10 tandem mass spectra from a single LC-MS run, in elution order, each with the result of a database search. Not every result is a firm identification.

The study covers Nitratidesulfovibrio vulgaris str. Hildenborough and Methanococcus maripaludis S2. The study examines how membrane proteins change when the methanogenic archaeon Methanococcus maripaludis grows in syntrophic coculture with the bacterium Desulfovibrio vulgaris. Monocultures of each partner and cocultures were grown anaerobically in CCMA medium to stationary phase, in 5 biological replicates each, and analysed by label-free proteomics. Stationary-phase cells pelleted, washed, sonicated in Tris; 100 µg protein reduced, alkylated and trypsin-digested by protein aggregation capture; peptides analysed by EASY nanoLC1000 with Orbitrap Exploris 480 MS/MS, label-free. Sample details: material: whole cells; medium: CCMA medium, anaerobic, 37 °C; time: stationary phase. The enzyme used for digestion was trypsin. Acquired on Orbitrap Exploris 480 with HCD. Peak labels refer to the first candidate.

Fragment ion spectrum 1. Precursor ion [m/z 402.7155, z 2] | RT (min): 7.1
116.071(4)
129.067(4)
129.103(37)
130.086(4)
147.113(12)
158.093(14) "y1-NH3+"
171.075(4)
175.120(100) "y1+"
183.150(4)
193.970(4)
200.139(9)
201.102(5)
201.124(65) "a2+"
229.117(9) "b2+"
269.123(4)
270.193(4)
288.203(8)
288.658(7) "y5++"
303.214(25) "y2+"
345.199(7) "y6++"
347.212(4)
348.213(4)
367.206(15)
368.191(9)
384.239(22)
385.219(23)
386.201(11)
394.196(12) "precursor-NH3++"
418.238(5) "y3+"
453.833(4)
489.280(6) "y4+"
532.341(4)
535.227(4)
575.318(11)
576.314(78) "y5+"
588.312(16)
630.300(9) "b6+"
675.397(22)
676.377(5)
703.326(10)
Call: DISADKR (prob. 0.95)
Modifications: none
Precursor error: +3.4 ppm
Explained intensity: 56%

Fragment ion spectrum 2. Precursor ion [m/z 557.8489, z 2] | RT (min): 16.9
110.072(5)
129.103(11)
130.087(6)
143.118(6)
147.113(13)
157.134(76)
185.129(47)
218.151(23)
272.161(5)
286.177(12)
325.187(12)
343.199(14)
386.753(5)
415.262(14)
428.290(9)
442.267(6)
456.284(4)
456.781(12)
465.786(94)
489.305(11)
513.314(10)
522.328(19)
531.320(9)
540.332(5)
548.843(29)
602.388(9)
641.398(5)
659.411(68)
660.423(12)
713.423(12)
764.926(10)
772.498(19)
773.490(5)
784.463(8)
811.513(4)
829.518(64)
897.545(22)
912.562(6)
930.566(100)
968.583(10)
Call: no confident match

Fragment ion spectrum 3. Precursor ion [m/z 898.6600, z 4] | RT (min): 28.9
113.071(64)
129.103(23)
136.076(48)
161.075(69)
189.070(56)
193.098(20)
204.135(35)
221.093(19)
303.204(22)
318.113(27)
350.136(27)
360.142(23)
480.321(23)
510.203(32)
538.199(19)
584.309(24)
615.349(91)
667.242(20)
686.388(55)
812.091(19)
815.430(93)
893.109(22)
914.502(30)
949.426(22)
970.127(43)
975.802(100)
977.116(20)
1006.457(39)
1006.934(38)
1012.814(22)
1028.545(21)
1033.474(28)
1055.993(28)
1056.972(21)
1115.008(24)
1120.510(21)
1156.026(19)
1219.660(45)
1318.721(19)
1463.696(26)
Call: not identified

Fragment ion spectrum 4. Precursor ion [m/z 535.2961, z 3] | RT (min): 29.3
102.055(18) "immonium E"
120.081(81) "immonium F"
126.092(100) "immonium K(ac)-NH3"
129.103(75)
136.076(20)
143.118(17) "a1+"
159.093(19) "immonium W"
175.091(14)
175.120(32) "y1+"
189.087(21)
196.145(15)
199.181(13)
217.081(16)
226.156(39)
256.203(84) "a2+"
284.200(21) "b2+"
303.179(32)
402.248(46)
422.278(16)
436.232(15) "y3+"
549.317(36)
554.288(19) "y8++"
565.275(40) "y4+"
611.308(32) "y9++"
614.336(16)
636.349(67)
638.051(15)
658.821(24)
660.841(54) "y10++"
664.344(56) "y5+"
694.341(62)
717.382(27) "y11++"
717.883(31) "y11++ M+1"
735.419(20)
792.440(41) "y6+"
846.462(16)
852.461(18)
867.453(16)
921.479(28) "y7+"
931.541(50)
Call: K(+42.01)LVNWEKVENFR (prob. 0.98)
Modifications: acetylation on K1
Precursor error: +9.1 ppm
Explained intensity: 52%

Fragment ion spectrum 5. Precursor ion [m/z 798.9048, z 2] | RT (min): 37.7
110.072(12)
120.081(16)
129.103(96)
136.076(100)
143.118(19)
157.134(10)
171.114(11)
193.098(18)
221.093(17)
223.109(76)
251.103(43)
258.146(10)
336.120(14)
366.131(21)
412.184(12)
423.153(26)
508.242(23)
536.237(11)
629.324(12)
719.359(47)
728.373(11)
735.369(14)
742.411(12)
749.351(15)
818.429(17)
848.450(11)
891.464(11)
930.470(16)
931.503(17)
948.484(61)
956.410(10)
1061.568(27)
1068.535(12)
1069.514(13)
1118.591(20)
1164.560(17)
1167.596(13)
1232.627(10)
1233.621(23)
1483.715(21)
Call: no peptide assigned

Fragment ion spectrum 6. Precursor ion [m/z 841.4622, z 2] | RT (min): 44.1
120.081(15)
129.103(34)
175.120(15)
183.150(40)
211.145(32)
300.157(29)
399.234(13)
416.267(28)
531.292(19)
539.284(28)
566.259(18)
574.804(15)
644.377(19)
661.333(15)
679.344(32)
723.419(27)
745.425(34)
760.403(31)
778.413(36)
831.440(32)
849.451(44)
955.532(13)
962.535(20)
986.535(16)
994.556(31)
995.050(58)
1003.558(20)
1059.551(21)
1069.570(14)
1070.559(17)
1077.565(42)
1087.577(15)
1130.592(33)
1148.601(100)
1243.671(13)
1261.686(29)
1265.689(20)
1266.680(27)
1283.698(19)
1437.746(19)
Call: no reliable match

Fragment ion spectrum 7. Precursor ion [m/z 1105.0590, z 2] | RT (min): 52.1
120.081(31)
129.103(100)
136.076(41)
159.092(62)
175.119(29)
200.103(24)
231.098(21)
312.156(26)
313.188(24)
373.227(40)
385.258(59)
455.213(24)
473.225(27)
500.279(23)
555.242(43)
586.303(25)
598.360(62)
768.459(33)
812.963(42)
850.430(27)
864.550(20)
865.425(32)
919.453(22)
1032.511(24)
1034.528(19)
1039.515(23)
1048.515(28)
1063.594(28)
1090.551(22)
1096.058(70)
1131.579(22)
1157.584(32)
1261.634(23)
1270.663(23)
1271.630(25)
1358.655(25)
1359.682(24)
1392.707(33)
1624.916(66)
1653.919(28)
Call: no confident match
Several fragments fit a peptide of similar m/z: IKPEIAVIGPESPLGVGASDLLEEMGIPTVGPK, charge 3, m/z 1105.28; its peaks: y6+ 598.360, y8+ 768.459, b8+ 864.550, y11+ 1157.584, y12+ 1270.663

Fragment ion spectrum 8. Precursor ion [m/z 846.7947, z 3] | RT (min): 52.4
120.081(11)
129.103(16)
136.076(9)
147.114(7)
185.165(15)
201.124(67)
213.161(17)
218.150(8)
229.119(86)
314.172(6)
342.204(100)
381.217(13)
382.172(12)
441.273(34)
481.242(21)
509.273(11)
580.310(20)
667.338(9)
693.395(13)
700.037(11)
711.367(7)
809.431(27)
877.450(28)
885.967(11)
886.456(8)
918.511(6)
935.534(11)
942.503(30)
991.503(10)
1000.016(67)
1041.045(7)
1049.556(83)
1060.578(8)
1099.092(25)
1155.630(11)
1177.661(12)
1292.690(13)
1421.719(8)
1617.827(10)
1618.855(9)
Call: not identified

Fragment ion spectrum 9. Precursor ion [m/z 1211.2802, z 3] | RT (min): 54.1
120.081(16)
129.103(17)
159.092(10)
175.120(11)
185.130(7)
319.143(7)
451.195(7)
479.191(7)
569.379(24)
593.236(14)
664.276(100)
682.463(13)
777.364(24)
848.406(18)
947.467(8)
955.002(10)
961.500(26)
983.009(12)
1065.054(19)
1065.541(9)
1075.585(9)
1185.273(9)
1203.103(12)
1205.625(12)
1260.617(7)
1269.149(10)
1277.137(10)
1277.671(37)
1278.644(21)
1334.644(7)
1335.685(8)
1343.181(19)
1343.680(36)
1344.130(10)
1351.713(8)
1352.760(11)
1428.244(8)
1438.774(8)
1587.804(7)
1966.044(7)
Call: none found

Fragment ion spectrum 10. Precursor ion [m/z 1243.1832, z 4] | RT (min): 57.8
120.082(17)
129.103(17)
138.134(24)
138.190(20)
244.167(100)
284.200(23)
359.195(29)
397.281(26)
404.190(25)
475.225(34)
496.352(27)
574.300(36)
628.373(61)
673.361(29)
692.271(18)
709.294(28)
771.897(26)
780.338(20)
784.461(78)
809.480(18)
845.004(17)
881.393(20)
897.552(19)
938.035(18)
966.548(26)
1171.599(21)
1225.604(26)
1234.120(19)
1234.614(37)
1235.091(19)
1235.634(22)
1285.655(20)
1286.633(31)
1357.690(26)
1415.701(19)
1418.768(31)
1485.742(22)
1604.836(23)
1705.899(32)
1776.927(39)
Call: unknown